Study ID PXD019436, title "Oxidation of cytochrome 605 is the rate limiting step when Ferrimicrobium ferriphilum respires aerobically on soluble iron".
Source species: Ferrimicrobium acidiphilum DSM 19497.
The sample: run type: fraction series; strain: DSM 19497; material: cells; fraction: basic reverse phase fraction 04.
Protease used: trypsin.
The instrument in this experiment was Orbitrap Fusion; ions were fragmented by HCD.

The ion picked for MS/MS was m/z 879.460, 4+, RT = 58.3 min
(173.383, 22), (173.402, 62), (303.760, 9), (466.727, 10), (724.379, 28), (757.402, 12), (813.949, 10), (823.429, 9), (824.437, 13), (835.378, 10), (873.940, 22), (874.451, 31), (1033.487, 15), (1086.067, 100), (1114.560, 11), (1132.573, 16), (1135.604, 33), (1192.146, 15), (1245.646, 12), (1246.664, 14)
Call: GLSIADEVTM(+15.99)VIVPDLVTAATRPDGTIDLAMWK
Reliability: possible, 60%
Lower-ranked matches: something unlisted [possible, 40%]
Measured neutral mass: 3513.811 Da
Ions assigned:
(173.383, 22) "?", (173.402, 62) "?", (303.760, 9) "?", (466.727, 10) "?", (724.379, 28) "y20+++", (757.402, 12) "y21+++", (813.949, 10) "?", (823.429, 9) "y15++", (824.437, 13) "?", (835.378, 10) "?", (873.940, 22) "y16++", (874.451, 31) "?", (1033.487, 15) "b10", (1086.067, 100) "y20++", (1114.560, 11) "b11-H2O", (1132.573, 16) "b11", (1135.604, 33) "y21++", (1192.146, 15) "y22++", (1245.646, 12) "b12", (1246.664, 14) "?"